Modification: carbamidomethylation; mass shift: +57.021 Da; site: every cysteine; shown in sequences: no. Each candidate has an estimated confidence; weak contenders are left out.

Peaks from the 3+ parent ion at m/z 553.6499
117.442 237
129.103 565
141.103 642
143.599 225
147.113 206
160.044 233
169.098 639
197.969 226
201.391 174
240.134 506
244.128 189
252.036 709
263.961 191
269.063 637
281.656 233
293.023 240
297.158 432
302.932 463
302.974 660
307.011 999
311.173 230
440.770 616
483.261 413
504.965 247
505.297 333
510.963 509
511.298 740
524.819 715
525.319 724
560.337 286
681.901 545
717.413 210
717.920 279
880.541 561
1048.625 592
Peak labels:
| m/z | ion |
|---|---|
| 147.113 | y1 +K |
| 880.541 | y8 |
| 440.770 | y8(2+) |
| 1048.625 | y10 +PA |
| 524.819 | y10(2+) |
| 560.337 | y11(2+) +A |
| 681.901 | y14(2+) +AAT |
| 717.413 | y15(2+) +A |
| 510.963 | y16(3+) +P |
| 297.158 | b4 |
| 129.103 | y1-18 |
| 240.134 | int(APA) |
| 244.128 | int(AAT) |
| 311.173 | int(APAA) |
| 483.261 | int(PAAATA) |
| 511.298 | y16(3+) isotope |
| 525.319 | y10(2+) isotope |
| 717.920 | y15(2+) isotope |
Ranking:
1. GAPAAATAPAPTAHKAKK (0.90)
PTMs: none | Calculated monoisotopic mass: 1657.9264 Da | Mass error: +0.9 ppm | Explained intensity: 54% | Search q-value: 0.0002 | From protein: Histone H1.10 (H1-10, Q92522) | Residues: 129-146 | Measured neutral mass: 1657.928 Da | Stretches of unproven order: G1-A2, A5-T7, P9-A10, P11-K17

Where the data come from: The sample material stems from Homo sapiens. Recorded for this sample: strain: HEK293; material: cells; extract: FLAG immunoprecipitation. Protein cleavage by trypsin. Acquisition details: instrument Q Exactive HF, fragmentation HCD.